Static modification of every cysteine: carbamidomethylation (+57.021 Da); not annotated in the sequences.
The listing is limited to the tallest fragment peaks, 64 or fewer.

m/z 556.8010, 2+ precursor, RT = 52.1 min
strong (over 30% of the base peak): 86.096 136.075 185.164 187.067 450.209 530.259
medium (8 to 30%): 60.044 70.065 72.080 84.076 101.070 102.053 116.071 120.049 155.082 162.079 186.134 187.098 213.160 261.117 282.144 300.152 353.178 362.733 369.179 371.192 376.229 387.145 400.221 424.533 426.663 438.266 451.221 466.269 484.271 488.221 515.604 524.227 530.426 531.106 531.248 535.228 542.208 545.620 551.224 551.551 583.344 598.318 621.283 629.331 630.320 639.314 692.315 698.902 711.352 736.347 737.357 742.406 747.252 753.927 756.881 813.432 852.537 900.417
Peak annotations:
imm. P 70.065
imm. V 72.080
imm. L/I 86.096
b(3)-H2O 282.144
b(3) 300.152
b(4)-H2O 353.178
b(4) 371.192
b(5)-H2O 466.269
b(5) 484.271
y(4) 530.259
b(6) 583.344
y(5) 629.331
y(6) 742.406
y(7) 813.432
Possible sequences:
1) EGIALVPEER (0.90)
Molecular formula: C48H81N13O17; Calculated mass: 1111.5873 Da; Explained intensity: 31%; Backbone bonds with an ion: 4 of 9; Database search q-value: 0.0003; From protein: ABC transporter ATP-binding protein (livF-9, I3RB81); Protein positions: 81-90; Protein's organism: Haloferax mediterranei

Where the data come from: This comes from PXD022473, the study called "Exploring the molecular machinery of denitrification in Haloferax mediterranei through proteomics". The sample was obtained from Haloferax mediterranei ATCC 33500. Sample details: strain: R-4 (ATCC 33500); material: membrane fraction (detergent micelles); genotype: wild type; treatment: anaerobic with 50 mM nitrate (denitrifying); time: 6 days anaerobic incubation; medium: 20% salt water with 0.5% yeast extract; extract: Triton X-100 solubilised membrane proteins; method: reversed-phase peptide LC, positive ESI QTOF, Auto MS/MS. Proteolysis was carried out with trypsin. Frag. method: CID.